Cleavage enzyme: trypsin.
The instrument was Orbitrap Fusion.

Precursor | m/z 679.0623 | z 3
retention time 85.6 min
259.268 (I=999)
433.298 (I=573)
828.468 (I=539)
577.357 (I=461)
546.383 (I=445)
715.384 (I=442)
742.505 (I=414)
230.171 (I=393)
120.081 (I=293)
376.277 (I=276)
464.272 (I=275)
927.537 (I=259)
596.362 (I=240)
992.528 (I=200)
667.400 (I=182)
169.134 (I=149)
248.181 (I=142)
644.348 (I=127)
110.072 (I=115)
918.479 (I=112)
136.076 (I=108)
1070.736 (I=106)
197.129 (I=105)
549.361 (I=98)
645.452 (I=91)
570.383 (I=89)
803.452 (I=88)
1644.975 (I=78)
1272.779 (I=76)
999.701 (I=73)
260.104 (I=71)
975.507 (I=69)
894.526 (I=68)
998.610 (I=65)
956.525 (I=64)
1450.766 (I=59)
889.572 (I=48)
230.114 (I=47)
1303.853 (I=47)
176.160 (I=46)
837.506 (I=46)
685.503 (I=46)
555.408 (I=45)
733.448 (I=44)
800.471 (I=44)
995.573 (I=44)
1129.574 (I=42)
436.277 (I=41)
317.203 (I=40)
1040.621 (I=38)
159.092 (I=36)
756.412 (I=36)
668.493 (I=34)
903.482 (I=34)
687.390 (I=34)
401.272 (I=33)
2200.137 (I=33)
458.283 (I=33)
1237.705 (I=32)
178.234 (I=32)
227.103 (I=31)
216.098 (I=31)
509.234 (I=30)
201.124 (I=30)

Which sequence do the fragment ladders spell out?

For the precursor at m/z 679.0623 in charge state 3+, the neutral mass is 2034.165 Da.

The y ions, taken from the C-terminus, build up from water plus a proton (19.018):
y1 376.277: +357.259 = K(+229.16)
y2 433.298: +57.021 = G
y3 596.362: +163.064 = Y
y4 667.400: +71.038 = A
y6 837.506: +170.106 = a gap that fits A + V, or G + L/I (order open)
y7 894.526: +57.020 = G
y8 995.573: +101.047 = T
From the end of the y ladder to the whole peptide (MH+): 1039.60 = a gap (residues unknown)

b-ion ladder, read starting at the N-terminus, from a single proton (1.007):
b? 644.348: +643.341 = a gap (residues unknown)
b? 715.384: +71.036 = A
b? 828.468: +113.084 = L/I
b? 927.537: +99.069 = V
b? 1040.621: +113.084 = L/I

That gives [643.341 Da]ALVLTG[170.106 Da]AYGK(tmt); these steps do not settle the rest. I and L are not distinguished.

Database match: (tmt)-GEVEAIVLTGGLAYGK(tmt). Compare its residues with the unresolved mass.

(tmt)-GEVE accounts for the 643.341 gap (calc. 643.338).
GL accounts for the 170.106 gap (calc. 170.106).
Calculated mass 2034.177 Da; observed 2034.165 Da.

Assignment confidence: fairly confident
Peak labels:
433.298,y2
828.468,b6
715.384,b5
230.171,tag ion
376.277,y1
927.537,b7
596.362,y3
667.400,y4
644.348,b4
136.076,immonium Y
894.526,y7
837.506,y6
800.471,a6
995.573,y8
1040.621,b8
687.390,a5
1237.705,b11-H2O
216.098,int(TGG)